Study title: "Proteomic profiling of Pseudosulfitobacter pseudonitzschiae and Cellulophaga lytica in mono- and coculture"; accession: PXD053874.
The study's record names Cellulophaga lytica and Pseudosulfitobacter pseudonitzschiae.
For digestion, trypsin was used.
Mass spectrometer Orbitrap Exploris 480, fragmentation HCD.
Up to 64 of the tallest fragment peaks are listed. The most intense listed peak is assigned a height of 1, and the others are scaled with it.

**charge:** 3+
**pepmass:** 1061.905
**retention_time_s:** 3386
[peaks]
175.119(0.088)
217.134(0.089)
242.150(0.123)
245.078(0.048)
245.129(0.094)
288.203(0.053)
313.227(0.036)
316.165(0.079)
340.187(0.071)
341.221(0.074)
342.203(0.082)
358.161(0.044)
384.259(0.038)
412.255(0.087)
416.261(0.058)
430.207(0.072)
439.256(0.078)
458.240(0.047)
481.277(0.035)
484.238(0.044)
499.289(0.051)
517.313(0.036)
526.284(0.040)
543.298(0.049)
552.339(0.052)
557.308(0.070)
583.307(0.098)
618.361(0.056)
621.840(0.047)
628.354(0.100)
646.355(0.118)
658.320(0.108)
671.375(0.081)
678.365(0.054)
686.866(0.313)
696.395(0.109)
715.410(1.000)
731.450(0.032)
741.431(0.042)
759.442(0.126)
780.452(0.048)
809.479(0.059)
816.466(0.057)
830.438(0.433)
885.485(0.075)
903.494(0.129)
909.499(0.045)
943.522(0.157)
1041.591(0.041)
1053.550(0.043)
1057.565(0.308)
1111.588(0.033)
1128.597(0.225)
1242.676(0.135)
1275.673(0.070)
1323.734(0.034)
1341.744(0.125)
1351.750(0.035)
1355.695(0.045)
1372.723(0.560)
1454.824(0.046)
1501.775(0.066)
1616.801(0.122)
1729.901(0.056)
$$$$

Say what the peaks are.
175.119 -> y1, 288.203 -> y2, 416.261 -> y3, 517.313 -> y4, 618.361 -> y5, 715.410 -> y6, 830.438 -> y7, 943.522 -> y8, 1057.565 -> y9, 1128.597 -> y10, 1275.673 -> y11, 1372.723 -> y12, 686.866 -> y12++, 1501.775 -> y13, 1616.801 -> y14, 242.150 -> b3, 341.221 -> b4, 412.255 -> b5, 499.289 -> b6, 646.355 -> b7, 759.442 -> b8, 816.466 -> b9, 903.494 -> b10, 1242.676 -> b13, 1341.744 -> b14, 1454.824 -> b15, 1355.695 -> y12-NH3, 481.277 -> b6-H2O, 628.354 -> b7-H2O, 741.431 -> b8-H2O, 885.485 -> b10-H2O, 1111.588 -> b12-H2O, 1323.734 -> b14-H2O, 384.259 -> a5, 731.450 -> a8, 217.134 -> int(PF-CO), 245.078 -> int(DE), 245.129 -> int(PF), 316.165 -> int(PFA), 340.187 -> int(PEL), 342.203 -> int(ELV), 358.161 -> int(LDE), 430.207 -> int(PFAN), 439.256 -> int(PELV), 552.339 -> int(PELVI), 658.320 -> int(PFANLD)

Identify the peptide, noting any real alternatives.
AGIVASFIGSPELVILDEPFANLDPTTQIR
Conf.: secure, 99%

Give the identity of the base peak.
Peak m/z 715.410 -> y6: the last 6 residues (PTTQIR), charge 1+.

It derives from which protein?
ABC transporter related protein (Celly_1383, F0RHU6, Cellulophaga lytica), residues 141 to 170.